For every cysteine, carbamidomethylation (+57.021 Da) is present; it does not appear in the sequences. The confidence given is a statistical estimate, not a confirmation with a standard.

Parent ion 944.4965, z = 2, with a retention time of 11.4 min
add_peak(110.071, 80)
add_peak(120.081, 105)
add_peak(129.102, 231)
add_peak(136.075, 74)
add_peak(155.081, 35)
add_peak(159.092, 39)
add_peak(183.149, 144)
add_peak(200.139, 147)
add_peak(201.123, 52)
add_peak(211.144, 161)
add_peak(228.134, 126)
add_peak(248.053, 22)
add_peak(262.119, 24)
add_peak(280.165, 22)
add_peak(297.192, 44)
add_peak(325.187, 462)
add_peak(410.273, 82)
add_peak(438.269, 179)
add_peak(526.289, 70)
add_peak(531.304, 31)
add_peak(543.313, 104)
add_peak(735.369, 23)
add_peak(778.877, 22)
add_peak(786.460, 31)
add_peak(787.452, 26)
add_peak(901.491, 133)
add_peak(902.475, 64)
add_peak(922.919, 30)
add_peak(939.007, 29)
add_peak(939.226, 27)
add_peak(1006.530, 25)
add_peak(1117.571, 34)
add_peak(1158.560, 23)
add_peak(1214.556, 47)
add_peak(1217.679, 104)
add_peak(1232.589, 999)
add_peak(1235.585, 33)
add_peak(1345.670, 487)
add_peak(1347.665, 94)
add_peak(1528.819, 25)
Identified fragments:
y5 543.313
b2 +NF 262.119
b4 +IR 531.304
b7 +GVV 786.460
b8 +D 901.491
b10 +SE 1117.571
b11 +D 1232.589
b12 +L 1345.670
y2-H2O 201.123
y5-NH3 526.289
int. LP-CO 183.149
int. LN-CO 200.139
int. LP 211.144
int. LN 228.134
int. PLN 325.187
int. LPLN 438.269
immonium F 120.081
Best candidate: NFIRGVVDSEDLPLNIS, probability 90%
Formula: C83H134N22O28
Explained intensity: 73%
Bonds covered: 7 of 16
Precursor neutral mass: 1886.978 Da
Residues the ladder does not order: N1-F2, I3-R4, G5-V7, S9-E10, P13-S17

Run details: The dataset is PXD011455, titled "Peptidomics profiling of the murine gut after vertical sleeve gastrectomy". Origin (species): Mus musculus. Conditions of this sample: extract: 80% acetonitrile supernatant, HLB solid phase extraction, reduced and alkylated peptides. The analysis was done without digesting the sample with a protease. The instrument was Q Exactive.